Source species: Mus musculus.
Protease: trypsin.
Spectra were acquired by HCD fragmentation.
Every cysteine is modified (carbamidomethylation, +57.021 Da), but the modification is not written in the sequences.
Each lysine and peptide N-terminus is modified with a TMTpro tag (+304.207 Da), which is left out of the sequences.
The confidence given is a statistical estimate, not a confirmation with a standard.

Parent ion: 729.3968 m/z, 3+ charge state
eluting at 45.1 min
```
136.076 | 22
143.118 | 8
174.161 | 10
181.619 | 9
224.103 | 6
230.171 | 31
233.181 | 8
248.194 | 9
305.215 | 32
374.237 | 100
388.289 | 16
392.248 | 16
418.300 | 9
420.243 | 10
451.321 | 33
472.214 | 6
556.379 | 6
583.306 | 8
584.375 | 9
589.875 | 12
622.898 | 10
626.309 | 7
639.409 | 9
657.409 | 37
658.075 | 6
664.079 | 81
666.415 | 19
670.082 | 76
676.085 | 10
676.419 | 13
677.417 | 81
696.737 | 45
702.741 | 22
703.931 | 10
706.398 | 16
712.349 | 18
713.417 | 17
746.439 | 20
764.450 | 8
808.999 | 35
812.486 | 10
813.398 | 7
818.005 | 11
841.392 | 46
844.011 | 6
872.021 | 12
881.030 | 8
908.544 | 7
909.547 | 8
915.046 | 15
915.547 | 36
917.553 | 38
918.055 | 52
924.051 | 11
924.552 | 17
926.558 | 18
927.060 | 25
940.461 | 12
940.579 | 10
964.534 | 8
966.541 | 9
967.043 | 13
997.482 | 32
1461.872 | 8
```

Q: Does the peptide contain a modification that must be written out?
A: Yes. The peptide carries the following: phosphorylation on S1 and phosphorylation on S7.

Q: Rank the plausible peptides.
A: {"S[+79.9663]PIEVKS[+79.9663]PEK": 0.99}

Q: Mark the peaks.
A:
305.22	cleaved tag
451.32	y1
472.21	b1
584.38	b3-H3PO4
589.88	y5-H3PO4(2+)
622.90	b6-H3PO4(2+)
639.41	y6-H3PO4(2+)
677.42	y3
696.74	p-H3PO4(3+)
703.93	y7-H3PO4(2+)
706.40	b7-H3PO4(2+)
713.42	b4-H3PO4
746.44	y4-H3PO4
809.00	y9-H3PO4(2+)
812.49	b5-H3PO4

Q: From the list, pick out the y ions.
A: y1 and y3.

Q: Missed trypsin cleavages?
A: Yes; the enzyme missed 1, after K6.

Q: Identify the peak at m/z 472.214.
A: m/z 472.214 is identified as b1, representing the first residue (S), charge 1+.

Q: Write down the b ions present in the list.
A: b1.